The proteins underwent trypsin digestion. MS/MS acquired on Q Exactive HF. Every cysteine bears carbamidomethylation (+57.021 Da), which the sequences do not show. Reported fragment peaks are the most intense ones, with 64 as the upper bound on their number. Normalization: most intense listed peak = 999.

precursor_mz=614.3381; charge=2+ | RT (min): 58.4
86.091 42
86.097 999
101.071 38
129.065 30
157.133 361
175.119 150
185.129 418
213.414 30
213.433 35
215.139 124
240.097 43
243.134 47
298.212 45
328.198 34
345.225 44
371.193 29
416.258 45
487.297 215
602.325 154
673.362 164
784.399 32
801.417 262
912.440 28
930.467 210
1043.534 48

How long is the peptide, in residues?
12 residues.

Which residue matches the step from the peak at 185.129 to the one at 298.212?
The peaks are 113.083 apart, matching leucine or isoleucine (L/I) with residue mass 113.084.

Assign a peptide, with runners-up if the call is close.
ALIEQADAAGLR
How sure: 0.99
Next best: nothing close

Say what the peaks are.
y1	175.119
y3	345.225
y4	416.258
y5	487.297
y6	602.325
y7	673.362
y8	801.417
y9	930.467
y10	1043.534
b2	185.129
b3	298.212
y3-17	328.198
y8-17	784.399
y9-18	912.440
a2	157.133
internal-AG	129.065
internal-IE-28	215.139
internal-IE	243.134
internal-IEQ	371.193
imm. L/I	86.097
imm. Q	101.071